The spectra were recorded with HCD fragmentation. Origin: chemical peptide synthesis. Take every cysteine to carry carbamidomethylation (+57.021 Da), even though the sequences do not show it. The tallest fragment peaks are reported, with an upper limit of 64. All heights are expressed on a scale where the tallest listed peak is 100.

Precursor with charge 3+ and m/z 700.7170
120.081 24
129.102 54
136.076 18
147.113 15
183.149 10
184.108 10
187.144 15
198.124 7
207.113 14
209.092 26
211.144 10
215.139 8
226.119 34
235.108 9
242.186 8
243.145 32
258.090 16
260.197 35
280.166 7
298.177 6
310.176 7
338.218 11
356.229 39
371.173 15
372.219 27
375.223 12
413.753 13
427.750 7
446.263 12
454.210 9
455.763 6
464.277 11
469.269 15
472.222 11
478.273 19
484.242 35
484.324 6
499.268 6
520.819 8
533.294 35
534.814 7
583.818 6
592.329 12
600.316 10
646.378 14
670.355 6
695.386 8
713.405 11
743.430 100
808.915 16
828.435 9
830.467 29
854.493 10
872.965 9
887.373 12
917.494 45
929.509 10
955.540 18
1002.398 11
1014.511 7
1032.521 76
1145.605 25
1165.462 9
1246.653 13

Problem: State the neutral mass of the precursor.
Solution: 2099.129 Da, which is the difference m/z − 1.00728 multiplied by 3.

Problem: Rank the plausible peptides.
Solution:
  NKIKPCLTIDSSPLSADLK (99%)

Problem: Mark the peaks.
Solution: {"y1": 147.113, "y2": 260.197, "y3": 375.223, "y4": 446.263, "y5": 533.294, "y6": 646.378, "y7": 743.430, "y7²⁺": 372.219, "y8": 830.467, "y9": 917.494, "y10": 1032.521, "y11": 1145.605, "y12": 1246.653, "y15²⁺": 808.915, "y16²⁺": 872.965, "y17²⁺": 929.509, "b2": 243.145, "b3": 356.229, "b4": 484.324, "b7": 854.493, "b7²⁺": 427.750, "b8": 955.540, "b8²⁺": 478.273, "b9²⁺": 534.814, "b10²⁺": 592.329, "y1-H2O": 129.102, "y2-H2O": 242.186, "y10-H2O": 1014.511, "b2-NH3": 226.119, "b3-H2O": 338.218, "b8-H2O²⁺": 469.269, "b10-NH3²⁺": 583.818, "b12-H2O²⁺": 670.355, "int PL-CO": 183.149, "int LT-CO": 187.144, "int PL": 211.144, "int LT": 215.139, "int PC": 258.090, "int SPL-H2O": 280.166, "int SPL": 298.177, "int PCL": 371.173, "int PCLT": 472.222, "int PLSAD": 484.242, "int IKPC": 499.268}

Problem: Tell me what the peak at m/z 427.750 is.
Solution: You are looking at b7²⁺ at m/z 427.750, which corresponds to the first 7 residues (NKIKPCL), charge 2+.

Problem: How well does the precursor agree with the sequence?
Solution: m/z (calc) = 700.7172; error = -0.2 ppm.